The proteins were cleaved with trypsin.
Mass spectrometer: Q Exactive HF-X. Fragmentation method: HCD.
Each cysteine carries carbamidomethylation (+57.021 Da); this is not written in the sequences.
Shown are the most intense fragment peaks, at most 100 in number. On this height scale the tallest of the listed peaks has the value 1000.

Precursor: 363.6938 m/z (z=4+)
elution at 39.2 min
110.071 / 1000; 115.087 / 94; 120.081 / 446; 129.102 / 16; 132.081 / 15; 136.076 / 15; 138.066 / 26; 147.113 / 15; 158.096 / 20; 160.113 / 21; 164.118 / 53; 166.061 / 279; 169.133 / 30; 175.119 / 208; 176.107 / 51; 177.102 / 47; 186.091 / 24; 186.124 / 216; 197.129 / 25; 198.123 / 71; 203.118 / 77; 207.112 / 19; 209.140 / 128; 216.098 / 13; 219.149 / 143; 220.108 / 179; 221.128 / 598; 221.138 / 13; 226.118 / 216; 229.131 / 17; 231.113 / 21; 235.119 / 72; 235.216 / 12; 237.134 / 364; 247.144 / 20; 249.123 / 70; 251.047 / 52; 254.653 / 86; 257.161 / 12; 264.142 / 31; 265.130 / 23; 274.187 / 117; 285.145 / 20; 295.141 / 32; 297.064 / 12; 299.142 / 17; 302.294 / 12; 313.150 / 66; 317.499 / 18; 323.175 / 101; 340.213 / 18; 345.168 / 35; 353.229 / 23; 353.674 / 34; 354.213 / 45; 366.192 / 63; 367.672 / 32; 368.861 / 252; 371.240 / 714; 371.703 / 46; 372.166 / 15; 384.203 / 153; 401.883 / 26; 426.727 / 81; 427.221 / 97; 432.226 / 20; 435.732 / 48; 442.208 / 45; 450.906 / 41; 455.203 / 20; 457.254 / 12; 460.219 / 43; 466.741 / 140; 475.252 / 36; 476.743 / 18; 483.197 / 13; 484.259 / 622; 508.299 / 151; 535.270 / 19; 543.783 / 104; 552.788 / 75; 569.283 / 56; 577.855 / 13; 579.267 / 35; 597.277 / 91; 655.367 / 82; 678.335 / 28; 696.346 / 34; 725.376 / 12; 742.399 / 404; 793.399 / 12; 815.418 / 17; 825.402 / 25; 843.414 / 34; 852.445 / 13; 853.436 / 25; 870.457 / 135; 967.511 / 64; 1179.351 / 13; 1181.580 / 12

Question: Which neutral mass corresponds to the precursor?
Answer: Neutral mass = 4 × (m/z − 1.00728) = 1450.746 Da.

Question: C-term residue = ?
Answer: Arginine, written R.

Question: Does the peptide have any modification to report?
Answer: No, there is none to report.

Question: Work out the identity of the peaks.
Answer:
175.119  y1 +R
274.187  y2 +V
371.240  y3 +P
186.124  y3 2+
508.299  y4 +H
254.653  y4 2+
655.367  y5 +F
742.399  y6 +S
371.703  y6 2+
870.457  y7 +Q
435.732  y7 2+
967.511  y8 +P
484.259  y8 2+
323.175  y8 3+
552.788  y9 2+ +H
368.861  y9 3+
401.883  y10 3+ +V
450.906  y11 3+ +F
249.123  b2 +TF
257.161  y2-NH3
353.229  y3-H2O
354.213  y3-NH3
725.376  y6-NH3
852.445  y7-H2O
853.436  y7-NH3
426.727  y7-H2O 2+
427.221  y7-NH3 2+
475.252  y8-H2O 2+
543.783  y9-H2O 2+
231.113  b2-H2O
221.128  a2
169.133  int. PV-CO
197.129  int. PV
198.123  int. PQ-CO
209.140  int. VH-CO
216.098  int. QS
219.149  int. FV-CO
226.118  int. PQ
235.119  int. HP
237.134  int. VH
247.144  int. FV
295.141  int. PQS-H2O
313.150  int. PQS
372.166  int. SFH
384.203  int. FVH
460.219  int. PQSF
597.277  int. PQSFH
110.071  imm(H)
120.081  imm(F)

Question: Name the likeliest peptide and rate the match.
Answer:
1. TFVHPQSFHPVR, 0.99

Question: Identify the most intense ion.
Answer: m/z 110.071, ion imm(H), the immonium ion of histidine.

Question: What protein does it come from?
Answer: SAP18 (A0A0F7SLZ9), residues 26 to 37.

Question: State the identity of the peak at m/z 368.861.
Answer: The peak at m/z 368.861 comes from y9 3+, that is, the last 9 residues (HPQSFHPVR), charge 3+.